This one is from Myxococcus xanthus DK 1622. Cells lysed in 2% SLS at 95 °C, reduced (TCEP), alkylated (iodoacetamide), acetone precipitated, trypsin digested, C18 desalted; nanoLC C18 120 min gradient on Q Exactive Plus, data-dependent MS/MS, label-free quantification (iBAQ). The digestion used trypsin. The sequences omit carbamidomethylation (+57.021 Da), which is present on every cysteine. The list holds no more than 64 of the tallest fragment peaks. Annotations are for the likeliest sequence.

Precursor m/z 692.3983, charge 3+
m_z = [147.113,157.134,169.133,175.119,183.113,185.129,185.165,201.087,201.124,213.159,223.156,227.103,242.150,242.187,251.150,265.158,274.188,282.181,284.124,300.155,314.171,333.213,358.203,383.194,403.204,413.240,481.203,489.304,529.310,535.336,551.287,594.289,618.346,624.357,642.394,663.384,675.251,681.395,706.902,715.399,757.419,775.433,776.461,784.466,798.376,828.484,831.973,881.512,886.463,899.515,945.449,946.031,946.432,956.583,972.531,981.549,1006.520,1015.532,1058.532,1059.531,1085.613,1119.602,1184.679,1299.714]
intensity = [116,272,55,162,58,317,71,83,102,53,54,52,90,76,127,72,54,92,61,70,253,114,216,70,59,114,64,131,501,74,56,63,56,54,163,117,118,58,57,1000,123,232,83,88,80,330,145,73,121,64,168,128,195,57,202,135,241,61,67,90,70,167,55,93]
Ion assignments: 147.113 is y1, 157.134 is a2, 185.129 is b2, 185.165 is int VL-CO, 201.087 is int AE, 213.159 is int VL, 223.156 is int LH-CO, 227.103 is int PE, 242.187 is int LK, 251.150 is int LH, 284.124 is int PEG, 300.155 is int AEV, 314.171 is b3, 333.213 is y3, 358.203 is y7++, 383.194 is int PEGV, 413.240 is b4, 481.203 is int HIN[+0.9840]D, 489.304 is y5, 535.336 is y10++, 618.346 is y6, 624.357 is b11++, 663.384 is b6, 706.902 is y13++, 715.399 is y7, 775.433 is y14++, 776.461 is b7, 828.484 is y8, 831.973 is y15++, 881.512 is y16++, 946.031 is y17++, 956.583 is y9, 981.549 is y18++, 1006.520 is b9, 1119.602 is b10, 1184.679 is y11, 1299.714 is y12
Candidate peptides:
* IAEVLHIN[+0.9840]DLKLPEGVSVK | 0.98
Modifications: deamidation on N8
Calculated monoisotopic mass: 2074.1674 Da
Precursor mass error: +2.7 ppm
Intensity explained: 64%
Cleavages seen: 16 of 18
Stretches of unproven order: G15-V16, S17-V18